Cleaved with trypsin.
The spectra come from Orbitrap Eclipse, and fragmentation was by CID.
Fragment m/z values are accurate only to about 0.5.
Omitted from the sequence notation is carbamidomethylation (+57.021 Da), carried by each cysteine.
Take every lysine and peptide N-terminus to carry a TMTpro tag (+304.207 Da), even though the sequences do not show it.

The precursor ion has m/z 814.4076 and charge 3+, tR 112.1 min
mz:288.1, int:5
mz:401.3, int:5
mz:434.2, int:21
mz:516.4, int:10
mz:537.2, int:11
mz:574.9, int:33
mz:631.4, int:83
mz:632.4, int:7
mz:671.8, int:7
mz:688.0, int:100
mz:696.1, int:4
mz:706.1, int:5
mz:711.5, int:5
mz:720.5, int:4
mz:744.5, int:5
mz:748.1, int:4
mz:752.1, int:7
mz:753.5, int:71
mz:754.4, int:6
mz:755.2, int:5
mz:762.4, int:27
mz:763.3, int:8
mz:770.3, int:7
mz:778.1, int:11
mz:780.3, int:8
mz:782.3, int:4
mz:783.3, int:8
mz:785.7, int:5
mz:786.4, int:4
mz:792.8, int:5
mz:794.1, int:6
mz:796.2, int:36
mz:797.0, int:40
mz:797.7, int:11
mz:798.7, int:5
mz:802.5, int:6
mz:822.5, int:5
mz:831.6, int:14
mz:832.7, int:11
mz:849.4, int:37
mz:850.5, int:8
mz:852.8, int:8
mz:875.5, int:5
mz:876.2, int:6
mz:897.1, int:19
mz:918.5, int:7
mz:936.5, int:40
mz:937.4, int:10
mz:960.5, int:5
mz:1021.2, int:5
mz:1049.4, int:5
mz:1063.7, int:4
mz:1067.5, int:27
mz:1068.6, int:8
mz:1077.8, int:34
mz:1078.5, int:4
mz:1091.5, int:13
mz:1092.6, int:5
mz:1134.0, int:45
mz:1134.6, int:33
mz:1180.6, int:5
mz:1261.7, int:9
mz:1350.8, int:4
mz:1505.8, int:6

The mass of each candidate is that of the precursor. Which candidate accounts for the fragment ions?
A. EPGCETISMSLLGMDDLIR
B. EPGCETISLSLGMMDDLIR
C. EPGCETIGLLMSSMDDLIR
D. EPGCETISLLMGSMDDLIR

Option: C; peptide: EPGCETIGLLMSSMDDLIR. Ion types: b and y; matched: 11 for A, 12 for B, 16 for C and 12 for D.

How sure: 99%
Identified fragments:
y2 288.1
y3 401.3
b1 434.2
y4 516.4
b8 2+ 574.9
y5 or b9 2+ 631.4
b10 2+ 688.0
b11 2+ 753.5
y6 762.4
y6 isotope 763.3
y14 2+ 783.3
b12 2+ 797.0
b13-H2O 2+ 831.6
y7 849.4
y7 isotope 850.5
b14-H2O 2+ 897.1
y8 936.5
y8 isotope 937.4
b6-H2O 960.5
b16 2+ 1021.2
y9 1067.5
y9 isotope 1068.6
b17 2+ 1077.8
b7 1091.5
b7 isotope 1092.6
b18 2+ 1134.0
y10 1180.6
b9 1261.7
y12 1350.8
b11 1505.8